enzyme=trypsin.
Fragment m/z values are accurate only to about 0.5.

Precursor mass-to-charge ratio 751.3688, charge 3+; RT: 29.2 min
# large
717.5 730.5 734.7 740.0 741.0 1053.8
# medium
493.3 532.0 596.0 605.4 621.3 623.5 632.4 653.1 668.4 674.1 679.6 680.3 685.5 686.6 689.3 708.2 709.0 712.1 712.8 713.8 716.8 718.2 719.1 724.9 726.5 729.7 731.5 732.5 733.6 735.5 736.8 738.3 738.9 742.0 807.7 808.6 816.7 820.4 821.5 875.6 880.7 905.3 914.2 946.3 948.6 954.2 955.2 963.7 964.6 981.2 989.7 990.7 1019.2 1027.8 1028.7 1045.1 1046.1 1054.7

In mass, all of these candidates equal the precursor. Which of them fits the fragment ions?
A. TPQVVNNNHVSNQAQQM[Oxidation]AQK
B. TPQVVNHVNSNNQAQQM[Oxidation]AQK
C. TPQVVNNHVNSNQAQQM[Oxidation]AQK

Chosen: B (TPQVVNHVNSNNQAQQM[Oxidation]AQK). Matched b and y fragment ions: 17 for A, 21 for B and 18 for C.

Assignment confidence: almost certain, 99%
Assigned peaks:
493.3	y4
621.3	y5
820.4	y7
948.6	y8
632.4	y11++
689.3	y12++
738.9	y13++
914.2	y16++
963.7	y17++
1027.8	y18++
875.6	b8
596.0	b11++
653.1	b12++
716.8	b13++
816.7	b15++
880.7	b16++
954.2	b17++
1053.8	b19++
623.5	y11-H2O++
807.7	y14++ or b15-H2O++
989.7	b18++ or b9
821.5	y7 isotope